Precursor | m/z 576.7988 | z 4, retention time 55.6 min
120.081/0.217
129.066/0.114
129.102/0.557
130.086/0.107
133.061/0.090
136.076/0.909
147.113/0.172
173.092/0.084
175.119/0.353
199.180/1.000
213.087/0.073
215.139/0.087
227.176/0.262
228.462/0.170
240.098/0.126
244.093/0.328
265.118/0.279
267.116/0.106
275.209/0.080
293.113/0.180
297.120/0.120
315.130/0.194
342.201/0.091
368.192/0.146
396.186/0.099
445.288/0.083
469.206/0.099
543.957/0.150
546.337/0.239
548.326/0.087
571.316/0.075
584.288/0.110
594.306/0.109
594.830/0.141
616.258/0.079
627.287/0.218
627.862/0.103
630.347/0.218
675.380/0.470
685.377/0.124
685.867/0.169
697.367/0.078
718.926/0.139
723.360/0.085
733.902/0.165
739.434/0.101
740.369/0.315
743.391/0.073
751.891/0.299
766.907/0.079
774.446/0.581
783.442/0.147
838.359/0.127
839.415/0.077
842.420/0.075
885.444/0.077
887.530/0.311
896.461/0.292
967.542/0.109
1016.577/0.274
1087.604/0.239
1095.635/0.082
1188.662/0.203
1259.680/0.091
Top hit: GPRPWEDPDLLQGRNPESLK
Certainty: 0.90
PTMs: none
Precursor error: +0.1 ppm
Matched intensity: 12%
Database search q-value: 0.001
Protein match: Cytochrome c oxidase assembly protein COX16 homolog, mitochondrial (COX16, Q9P0S2)
Species: Homo sapiens
Measured neutral mass: 2303.166 Da
Order taken from the database: G1-W5, L11-L19
What each peak is: y1-H2O (129.102), y1-NH3 (130.086), y1 (147.113), y10 2+ (571.316), b5 (594.306), y11 2+ (627.862), y12 2+ (685.377), b6 (723.360), y13 2+ (733.902)

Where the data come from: Sample: Homo sapiens. Recorded for this sample: strain: HEK-293T; material: nuclear extract; extract: mNeonGreen-Trap immunoprecipitation. Cleaved with trypsin. Setup: Orbitrap Exploris 480, HCD.